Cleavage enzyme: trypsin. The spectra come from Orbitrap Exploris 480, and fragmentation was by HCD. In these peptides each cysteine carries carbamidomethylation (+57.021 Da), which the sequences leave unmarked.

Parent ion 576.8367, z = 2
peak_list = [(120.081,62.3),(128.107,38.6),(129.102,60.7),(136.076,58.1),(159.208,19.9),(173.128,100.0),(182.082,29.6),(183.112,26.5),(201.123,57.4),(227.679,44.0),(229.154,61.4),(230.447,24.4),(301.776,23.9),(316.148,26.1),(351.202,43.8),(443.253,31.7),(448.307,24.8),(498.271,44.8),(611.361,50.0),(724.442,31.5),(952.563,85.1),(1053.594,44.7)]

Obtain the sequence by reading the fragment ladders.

Charge 2+ and m/z 576.8367 put the neutral mass of the precursor at 1151.659 Da.

y ladder as read from the C-terminus, with water plus a proton (19.018) as the base:
y? 351.202: +332.184 = a gap (residues unknown)
y? 498.271: +147.069 = F
y? 611.361: +113.090 = L/I
y? 724.442: +113.081 = L/I
y? 952.563: +228.121 = a gap (could be D + L/I, or E + V, in either order)
y? 1053.594: +101.031 = T
Taking the last y ion from MH+ leaves 99.07 = V

b series, read from the N-terminus, beginning at a proton (1.007):
b2 201.123: +200.116 = a gap (could be L/I + S, or T + V, in either order)
b3 316.148: +115.025 = D

b 316.148 plus y 724.442 differs from the neutral mass plus two protons by 113.08 = L/I

Putting the steps together: VTDLLLF[gap 332.184]. This is not a full sequence. Mass does not tell L from I, so L stands for either.

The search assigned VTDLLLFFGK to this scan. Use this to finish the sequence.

Gap 332.184 -> FGK (332.185)
Peptide mass: 1151.659 Da (calculated).

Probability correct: 0.99
Marked peaks: 120.081 -> immonium F | 129.102 -> y1-H2O | 173.128 -> a2 | 183.112 -> b2-H2O | 201.123 -> b2 | 316.148 -> b3 | 351.202 -> y3 | 443.253 -> int(TDLL) | 498.271 -> y4 | 611.361 -> y5 | 724.442 -> y6 | 952.563 -> y8 | 1053.594 -> y9